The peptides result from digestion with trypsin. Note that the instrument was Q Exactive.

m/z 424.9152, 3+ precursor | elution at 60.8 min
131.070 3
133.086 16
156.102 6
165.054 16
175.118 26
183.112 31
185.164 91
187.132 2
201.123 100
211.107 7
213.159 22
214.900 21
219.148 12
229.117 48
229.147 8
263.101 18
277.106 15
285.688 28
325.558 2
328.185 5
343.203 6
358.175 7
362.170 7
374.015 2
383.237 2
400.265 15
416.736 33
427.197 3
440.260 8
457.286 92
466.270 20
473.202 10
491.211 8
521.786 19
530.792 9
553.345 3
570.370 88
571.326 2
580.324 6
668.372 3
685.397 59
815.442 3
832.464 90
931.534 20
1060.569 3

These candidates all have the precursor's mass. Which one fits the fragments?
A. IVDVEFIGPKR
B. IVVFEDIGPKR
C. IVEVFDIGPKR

(C)

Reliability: very high
Ion assignments:
201.12 → VE-CO internal
457.29 → y4+
185.16 → a2+
832.46 → y7+
570.37 → y5+
685.40 → y6+
229.12 → VE internal
416.74 → y7++
285.69 → y5++
175.12 → y1+
213.16 → b2+
466.27 → y8++
931.53 → y8+
521.79 → y9-H2O++
263.10 → FD internal
400.27 → y3+
530.79 → y9++
440.26 → y4-NH3+
229.15 → y4++
491.21 → EVFD internal
211.11 → VE-H2O internal
362.17 → VFD internal
580.32 → y10++
343.20 → y6++
328.19 → VEV internal
815.44 → y7-NH3+
553.35 → y5-NH3+
1060.57 → y9+
668.37 → y6-NH3+
383.24 → y3-NH3+